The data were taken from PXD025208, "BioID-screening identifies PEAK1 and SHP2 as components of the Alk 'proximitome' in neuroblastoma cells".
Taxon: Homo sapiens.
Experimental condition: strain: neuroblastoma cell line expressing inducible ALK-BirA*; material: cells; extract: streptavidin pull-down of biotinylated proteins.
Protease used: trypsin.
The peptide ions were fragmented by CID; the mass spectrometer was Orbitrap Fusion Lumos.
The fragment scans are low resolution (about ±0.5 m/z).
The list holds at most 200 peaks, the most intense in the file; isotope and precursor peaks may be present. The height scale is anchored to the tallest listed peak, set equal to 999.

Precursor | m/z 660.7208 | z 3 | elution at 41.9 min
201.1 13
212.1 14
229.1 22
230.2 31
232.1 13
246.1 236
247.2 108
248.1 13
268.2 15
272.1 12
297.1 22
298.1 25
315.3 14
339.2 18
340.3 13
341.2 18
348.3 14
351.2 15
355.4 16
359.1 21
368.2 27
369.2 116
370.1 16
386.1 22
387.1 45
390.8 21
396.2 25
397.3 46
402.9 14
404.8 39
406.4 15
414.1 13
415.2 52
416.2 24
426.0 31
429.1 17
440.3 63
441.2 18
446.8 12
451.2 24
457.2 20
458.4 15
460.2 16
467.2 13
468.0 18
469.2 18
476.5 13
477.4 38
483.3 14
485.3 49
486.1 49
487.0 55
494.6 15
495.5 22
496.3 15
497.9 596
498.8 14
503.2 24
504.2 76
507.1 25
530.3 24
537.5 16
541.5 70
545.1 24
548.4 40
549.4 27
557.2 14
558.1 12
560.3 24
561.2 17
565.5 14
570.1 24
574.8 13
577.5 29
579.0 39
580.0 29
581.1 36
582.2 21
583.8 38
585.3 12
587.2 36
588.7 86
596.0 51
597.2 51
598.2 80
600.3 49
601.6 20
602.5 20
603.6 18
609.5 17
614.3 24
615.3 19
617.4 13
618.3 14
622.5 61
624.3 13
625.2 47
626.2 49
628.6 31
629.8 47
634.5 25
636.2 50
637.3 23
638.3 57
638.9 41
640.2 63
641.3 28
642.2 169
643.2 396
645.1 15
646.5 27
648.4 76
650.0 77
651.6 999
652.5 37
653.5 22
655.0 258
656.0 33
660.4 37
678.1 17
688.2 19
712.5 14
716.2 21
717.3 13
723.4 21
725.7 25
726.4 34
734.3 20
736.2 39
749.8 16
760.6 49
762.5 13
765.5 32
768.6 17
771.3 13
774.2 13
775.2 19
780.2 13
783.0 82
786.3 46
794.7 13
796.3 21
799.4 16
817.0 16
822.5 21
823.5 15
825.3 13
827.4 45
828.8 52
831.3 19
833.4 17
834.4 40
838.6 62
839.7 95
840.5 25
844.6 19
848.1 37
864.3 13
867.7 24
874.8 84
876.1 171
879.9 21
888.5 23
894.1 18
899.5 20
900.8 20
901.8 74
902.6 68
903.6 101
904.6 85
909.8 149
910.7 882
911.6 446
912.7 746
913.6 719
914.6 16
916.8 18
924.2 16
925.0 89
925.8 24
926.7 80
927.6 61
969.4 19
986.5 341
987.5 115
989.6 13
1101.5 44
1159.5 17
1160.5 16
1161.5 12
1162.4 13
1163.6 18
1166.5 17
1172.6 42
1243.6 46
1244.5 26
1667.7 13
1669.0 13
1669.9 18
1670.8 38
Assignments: b(1)(2+) at 369.2 | b(4)(2+) at 497.9 | y(4) at 530.3 | b(6)-18(2+) at 588.7 | y(11)(2+) at 622.5 | p-18(3+) at 655.0 | b(9)(2+) at 783.0 | y(6) at 786.3 | b(10)(2+) at 839.7 | b(11)(2+) at 903.6 | y(8) at 986.5 | y(8) 13C at 987.5 | y(9) at 1101.5 | y(10) at 1172.6 | y(11) at 1243.6 | y(11) 13C at 1244.5
Best candidate: (tmtpro)-K(tmtpro)AADSLQQNLQR 0.99
Formula: C72[13C]14H148N22[15N]4O26
Mass error: -0.2 ppm
Matched intensity: 17%
Bonds covered: 9 of 11